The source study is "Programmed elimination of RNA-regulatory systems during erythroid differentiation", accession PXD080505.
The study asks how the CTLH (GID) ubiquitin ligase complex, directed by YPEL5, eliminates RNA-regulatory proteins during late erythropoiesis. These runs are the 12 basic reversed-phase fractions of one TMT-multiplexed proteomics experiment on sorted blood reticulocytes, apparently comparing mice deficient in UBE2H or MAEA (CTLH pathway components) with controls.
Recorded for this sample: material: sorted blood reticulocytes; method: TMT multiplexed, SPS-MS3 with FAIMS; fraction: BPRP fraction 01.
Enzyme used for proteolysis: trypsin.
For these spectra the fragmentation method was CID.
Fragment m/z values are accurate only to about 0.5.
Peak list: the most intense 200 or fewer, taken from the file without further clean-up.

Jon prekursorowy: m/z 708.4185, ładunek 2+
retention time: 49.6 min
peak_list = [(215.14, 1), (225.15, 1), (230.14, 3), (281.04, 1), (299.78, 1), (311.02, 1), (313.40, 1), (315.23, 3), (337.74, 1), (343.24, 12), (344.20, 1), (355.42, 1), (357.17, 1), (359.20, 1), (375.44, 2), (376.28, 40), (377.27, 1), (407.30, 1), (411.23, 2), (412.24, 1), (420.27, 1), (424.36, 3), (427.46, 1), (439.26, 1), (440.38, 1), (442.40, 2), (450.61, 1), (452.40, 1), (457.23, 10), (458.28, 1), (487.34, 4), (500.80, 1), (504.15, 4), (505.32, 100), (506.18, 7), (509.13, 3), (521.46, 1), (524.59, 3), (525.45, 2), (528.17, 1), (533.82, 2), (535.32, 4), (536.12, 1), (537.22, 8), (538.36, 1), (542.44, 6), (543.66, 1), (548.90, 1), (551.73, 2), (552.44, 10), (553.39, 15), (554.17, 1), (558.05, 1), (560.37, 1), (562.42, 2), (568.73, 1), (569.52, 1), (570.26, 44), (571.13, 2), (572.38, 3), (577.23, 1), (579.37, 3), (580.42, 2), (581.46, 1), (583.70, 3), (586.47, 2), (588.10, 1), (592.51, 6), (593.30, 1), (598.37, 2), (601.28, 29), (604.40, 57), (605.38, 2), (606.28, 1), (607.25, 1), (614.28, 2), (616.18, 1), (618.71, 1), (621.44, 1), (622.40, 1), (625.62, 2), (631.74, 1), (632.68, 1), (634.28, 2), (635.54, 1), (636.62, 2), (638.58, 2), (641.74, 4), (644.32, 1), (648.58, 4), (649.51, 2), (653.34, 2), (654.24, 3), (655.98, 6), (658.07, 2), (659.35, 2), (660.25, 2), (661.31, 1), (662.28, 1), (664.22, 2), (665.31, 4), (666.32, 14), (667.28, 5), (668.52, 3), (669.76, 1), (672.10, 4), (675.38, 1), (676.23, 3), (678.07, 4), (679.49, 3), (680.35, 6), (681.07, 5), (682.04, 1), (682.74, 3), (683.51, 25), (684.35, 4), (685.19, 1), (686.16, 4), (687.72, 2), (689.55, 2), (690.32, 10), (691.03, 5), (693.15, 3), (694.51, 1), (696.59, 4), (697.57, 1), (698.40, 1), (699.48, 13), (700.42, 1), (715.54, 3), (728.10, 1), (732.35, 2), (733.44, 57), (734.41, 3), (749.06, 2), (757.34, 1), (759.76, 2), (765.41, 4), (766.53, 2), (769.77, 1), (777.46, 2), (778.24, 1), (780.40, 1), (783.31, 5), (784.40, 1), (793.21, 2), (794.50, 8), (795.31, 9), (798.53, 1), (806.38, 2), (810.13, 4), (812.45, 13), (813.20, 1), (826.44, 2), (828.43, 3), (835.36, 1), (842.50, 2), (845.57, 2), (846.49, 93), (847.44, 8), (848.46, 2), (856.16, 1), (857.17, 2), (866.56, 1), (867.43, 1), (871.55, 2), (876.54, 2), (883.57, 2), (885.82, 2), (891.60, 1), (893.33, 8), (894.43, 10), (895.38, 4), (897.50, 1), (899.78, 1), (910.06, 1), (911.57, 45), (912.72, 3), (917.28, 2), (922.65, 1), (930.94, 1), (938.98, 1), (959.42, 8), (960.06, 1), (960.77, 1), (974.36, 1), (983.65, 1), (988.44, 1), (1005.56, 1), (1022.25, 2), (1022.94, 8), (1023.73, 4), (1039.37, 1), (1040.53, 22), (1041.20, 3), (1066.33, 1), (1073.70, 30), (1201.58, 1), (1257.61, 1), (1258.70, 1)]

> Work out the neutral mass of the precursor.
Subtract 1.00728 from the m/z and multiply the result by 2: 1414.822 Da.

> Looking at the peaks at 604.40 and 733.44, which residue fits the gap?
Observed 129.04, residue mass 129.04, matched to glutamate (E).

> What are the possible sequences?
TLQNILEVEK(+229.16)
Conf.: 99%

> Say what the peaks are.
a3 (315.23), b3 (343.24), y1 (376.28), y1 iso1 (377.27), b4 (457.23), b4 iso1 (458.28), y2-18 (487.34), y2 (505.32), y2 iso1 (506.18), b5-18 (552.44), b5-17 (553.39), b5 (570.26), b5 iso1 (571.13), y3-18 (586.47), y8^2+ (601.28), y3 (604.40), y3 iso1 (605.38), b6-18 (665.31), b6-17 (666.32), b6-17 iso1 (667.28), b6 (683.51), b6 iso1 (684.35), prec-18^2+ (699.48), y4 (733.44), y4 iso1 (734.41), b7-18 (794.50), b7 (812.45), y5-18 (828.43), y5 (846.49), y5 iso1 (847.44), a8 (883.57), b8-17 (894.43), b8-17 iso1 (895.38), b8 (911.57), b8 iso1 (912.72), y6 (959.42), b9 (1040.53), y7 (1073.70)

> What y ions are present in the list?
y1, y2, y3, y4, y5, y6, y7 and y8.